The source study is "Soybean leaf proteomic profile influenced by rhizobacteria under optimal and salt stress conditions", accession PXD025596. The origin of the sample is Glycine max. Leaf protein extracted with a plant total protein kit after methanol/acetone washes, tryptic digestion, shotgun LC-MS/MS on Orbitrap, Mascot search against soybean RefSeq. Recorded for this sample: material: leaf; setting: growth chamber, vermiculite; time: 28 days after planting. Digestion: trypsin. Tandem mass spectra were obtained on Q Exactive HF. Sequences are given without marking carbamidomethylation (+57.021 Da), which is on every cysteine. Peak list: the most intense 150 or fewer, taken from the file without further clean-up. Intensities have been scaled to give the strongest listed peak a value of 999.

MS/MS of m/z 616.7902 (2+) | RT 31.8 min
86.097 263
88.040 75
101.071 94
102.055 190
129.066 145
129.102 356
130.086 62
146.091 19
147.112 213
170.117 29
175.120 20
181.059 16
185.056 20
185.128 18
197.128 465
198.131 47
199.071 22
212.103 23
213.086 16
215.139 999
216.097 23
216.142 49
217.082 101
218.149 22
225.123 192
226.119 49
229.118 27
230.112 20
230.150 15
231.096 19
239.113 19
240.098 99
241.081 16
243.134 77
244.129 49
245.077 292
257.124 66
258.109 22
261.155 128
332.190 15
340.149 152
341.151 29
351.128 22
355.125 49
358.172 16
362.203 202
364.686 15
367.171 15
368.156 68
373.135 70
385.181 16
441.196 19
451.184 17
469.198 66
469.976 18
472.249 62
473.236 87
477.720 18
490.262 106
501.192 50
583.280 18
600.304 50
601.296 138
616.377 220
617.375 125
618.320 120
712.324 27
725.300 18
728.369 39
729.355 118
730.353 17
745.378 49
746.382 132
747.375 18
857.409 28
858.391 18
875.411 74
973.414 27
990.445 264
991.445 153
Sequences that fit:
- EIDEQQQTNK, 99%
Chemical formula: C49H81N15O22
Monoisotopic mass: 1231.5681 Da
Precursor error: -1.8 ppm
Matched intensity: 76%
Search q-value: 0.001
Observed mass: 1231.566 Da
Marked peaks: 86.097: imm L/I, 88.040: imm D, 101.071: imm Q, 102.055: a1, 129.102: y1-18, 130.086: y1-17, 147.112: y1, 212.103: int. QT-18, 215.139: a2, 216.097: int. TN, 216.142: a2 M+1, 217.082: int. DE-28, 225.123: b2-18, 229.118: int. ID, 230.112: int. QT, 240.098: int. EQ-18, 243.134: b2, 244.129: y2-17, 245.077: int. DE, 257.124: int. QQ, 258.109: int. EQ, 261.155: y2, 340.149: b3-18, 341.151: b3-18 M+1, 355.125: int. DEQ-18, 358.172: int. QQT, 362.203: y3, 364.686: y6-18^2, 373.135: int. DEQ, 385.181: int. QQQ, 469.198: b4-18, 472.249: y4-18, 473.236: y4-17, 490.262: y4, 501.192: int. DEQQ, 600.304: y5-18, 601.296: y5-17, 725.300: b6-18, 728.369: y6-18, 729.355: y6-17, 730.353: y6-17 M+1, 746.382: y6, 857.409: y7-18, 858.391: y7-17, 875.411: y7, 973.414: y8-17, 990.445: y8, 991.445: y8 M+1